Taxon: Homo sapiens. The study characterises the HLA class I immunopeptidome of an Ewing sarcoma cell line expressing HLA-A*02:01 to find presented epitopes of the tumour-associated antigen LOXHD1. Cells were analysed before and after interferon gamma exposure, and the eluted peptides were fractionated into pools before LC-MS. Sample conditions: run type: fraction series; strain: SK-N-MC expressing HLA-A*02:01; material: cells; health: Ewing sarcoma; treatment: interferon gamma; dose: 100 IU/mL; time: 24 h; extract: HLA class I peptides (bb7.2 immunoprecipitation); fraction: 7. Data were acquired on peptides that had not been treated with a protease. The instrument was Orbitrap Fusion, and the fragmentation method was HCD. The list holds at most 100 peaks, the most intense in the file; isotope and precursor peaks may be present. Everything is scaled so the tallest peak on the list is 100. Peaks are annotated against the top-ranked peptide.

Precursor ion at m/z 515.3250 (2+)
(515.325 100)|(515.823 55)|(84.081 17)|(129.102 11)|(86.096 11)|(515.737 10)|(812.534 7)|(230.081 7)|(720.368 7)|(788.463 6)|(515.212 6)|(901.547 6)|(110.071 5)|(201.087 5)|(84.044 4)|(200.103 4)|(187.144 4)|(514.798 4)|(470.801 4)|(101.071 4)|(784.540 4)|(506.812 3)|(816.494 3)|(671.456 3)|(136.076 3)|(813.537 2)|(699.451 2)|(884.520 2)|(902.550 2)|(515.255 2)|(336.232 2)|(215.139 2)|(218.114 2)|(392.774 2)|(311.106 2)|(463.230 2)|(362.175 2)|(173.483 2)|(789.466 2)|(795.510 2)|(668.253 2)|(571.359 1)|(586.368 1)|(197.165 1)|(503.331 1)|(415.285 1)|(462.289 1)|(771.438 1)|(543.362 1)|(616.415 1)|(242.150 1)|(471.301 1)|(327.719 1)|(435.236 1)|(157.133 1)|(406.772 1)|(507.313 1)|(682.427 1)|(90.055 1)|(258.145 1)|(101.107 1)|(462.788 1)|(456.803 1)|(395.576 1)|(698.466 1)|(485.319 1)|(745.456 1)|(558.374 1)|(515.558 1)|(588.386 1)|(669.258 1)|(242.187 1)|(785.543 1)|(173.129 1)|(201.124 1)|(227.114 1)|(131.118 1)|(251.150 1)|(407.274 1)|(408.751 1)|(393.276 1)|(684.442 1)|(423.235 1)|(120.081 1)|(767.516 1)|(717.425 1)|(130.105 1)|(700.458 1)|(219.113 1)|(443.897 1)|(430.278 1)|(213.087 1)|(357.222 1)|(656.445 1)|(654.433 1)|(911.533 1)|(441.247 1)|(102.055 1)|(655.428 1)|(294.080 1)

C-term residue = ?
Alanine (A).

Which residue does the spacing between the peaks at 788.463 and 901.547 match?
The two peaks differ by 113.084; this matches leucine or isoleucine (L/I), residue mass 113.084.

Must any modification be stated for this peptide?
No modification to report.

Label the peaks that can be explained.
84.044 is immonium Q-NH3; 84.081 is immonium K-NH3; 86.096 is immonium L/I; 90.055 is y1; 101.071 is immonium Q; 101.107 is a1; 200.103 is y2-H2O; 201.087 is y2-NH3; 218.114 is y2; 242.187 is b2; 357.222 is internal LSR; 406.772 is b7^2; 407.274 is b7^2 isotope; 462.289 is b8-NH3^2; 462.788 is b8-NH3^2 isotope; 470.801 is b8^2; 471.301 is b8^2 isotope; 485.319 is b4; 506.812 is precursor-NH3^2; 507.313 is precursor-NH3^2 isotope; 515.325 is precursor^2; 515.823 is precursor^2 isotope; 558.374 is a5; 586.368 is b5; 671.456 is a6; 682.427 is b6-NH3; 699.451 is b6; 700.458 is b6 isotope; 771.438 is y7-NH3; 784.540 is a7; 785.543 is a7 isotope; 788.463 is y7; 789.466 is y7 isotope; 795.510 is b7-NH3; 812.534 is b7; 813.537 is b7 isotope; 884.520 is y8-NH3; 901.547 is y8; 902.550 is y8 isotope

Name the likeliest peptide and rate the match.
{"KLSRTILQA": "99%"}